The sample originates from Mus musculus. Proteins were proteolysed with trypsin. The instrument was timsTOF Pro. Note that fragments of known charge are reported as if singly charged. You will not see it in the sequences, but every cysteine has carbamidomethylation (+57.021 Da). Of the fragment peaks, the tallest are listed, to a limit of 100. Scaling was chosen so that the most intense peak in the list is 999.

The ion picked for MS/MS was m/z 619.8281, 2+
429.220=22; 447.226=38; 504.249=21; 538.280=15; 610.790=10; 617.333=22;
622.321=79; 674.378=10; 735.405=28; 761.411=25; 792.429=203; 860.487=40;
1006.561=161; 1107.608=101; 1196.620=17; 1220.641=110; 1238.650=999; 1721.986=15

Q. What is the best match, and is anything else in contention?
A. MTK[+86.0368]GITMATAK
How sure: 90%

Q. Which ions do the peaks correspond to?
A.
429.220 → b3-H2O
447.226 → b3
504.249 → b4
617.333 → b5
622.321 → y6
735.405 → y7
792.429 → y8
1006.561 → y9
1107.608 → y10
1238.650 → p

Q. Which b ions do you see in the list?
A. b3, b4 and b5.